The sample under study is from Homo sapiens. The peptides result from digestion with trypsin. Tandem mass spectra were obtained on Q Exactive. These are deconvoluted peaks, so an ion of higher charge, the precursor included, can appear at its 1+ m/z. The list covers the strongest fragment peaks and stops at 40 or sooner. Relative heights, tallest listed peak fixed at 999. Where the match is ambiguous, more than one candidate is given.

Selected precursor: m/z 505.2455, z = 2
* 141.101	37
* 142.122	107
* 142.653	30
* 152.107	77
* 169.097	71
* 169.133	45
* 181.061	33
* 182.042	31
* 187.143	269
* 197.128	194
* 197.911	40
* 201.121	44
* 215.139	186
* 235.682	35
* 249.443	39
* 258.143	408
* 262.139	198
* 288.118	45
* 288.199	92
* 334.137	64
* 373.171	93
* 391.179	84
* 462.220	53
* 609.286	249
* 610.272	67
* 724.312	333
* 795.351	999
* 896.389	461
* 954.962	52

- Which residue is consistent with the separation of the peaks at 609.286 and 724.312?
  The distance between the peaks is 115.026, which fits the residue mass of aspartate (D), 115.027.

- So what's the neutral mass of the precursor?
  M = (m/z − 1.00728) × 2 = 1008.476 Da.

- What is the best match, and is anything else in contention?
  LTADFAEDK
Probability correct: 99%

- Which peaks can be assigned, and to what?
  262.139: y2; 391.179: y3; 462.220: y4; 609.286: y5; 724.312: y6; 795.351: y7; 896.389: y8; 215.139: b2; 373.171: y3-18; 197.128: b2-18; 187.143: a2; 288.118: internal TAD; 334.137: internal ADF